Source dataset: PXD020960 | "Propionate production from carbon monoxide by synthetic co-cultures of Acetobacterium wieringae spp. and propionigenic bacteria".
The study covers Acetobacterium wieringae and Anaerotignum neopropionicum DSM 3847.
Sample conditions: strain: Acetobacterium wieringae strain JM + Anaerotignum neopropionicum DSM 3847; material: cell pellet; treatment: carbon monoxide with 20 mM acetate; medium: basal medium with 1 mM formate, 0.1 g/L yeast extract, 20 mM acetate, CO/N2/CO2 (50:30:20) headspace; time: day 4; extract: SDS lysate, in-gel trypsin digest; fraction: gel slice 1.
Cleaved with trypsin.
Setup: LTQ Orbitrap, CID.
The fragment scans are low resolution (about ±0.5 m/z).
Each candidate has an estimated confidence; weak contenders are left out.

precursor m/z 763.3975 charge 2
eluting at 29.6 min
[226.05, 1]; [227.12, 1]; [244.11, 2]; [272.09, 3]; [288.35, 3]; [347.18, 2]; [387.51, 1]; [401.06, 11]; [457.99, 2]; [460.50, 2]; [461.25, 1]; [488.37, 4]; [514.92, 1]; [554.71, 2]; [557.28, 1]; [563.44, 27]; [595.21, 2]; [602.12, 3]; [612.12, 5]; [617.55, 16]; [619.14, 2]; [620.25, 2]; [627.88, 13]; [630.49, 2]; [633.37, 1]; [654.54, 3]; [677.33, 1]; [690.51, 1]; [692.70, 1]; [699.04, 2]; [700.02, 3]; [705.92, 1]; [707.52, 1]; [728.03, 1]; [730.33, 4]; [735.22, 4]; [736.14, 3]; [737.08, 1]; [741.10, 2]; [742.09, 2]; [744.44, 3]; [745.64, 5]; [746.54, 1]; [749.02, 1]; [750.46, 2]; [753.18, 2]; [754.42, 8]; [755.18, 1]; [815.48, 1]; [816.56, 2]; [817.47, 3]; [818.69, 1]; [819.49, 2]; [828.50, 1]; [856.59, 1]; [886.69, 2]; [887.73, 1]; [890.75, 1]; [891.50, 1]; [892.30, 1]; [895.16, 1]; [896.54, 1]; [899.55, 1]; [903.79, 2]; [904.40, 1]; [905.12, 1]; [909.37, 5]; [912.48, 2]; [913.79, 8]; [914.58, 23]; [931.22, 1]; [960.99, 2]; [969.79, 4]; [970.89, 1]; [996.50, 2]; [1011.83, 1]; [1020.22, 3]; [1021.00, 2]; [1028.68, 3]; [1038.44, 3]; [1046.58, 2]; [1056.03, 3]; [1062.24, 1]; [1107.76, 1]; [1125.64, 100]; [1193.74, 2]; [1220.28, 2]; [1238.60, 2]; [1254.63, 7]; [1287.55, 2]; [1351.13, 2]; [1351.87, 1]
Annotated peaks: b3+ 272.09; y2+ 288.35; b4+ 401.06; y4+ 488.37; y10++ 563.44; b6+ 612.12; y5+ 617.55; y11++ 627.88; y6+ 730.33; precursor-H2O++ 754.42; y7+ 817.47; b9+ 909.37; y8+ 914.58; y9+ 1028.68; b10+ 1038.44; y10+ 1125.64; y11+ 1254.63
Leading candidate: DGVEPNPSIETVIR (near certain)
PTMs: none
Formula: C65H108N18O24
Calculated monoisotopic mass: 1524.7784 Da
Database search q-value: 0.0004
Protein match: Iron-containing alcohol dehydrogenase (FXB42_01820, A0A5D0WWM4)
Residues: 63-76
Taxon: Acetobacterium wieringae
Neutral mass: 1524.780 Da
Order not shown by the fragments: D1-V3, T11-V12, I13-R14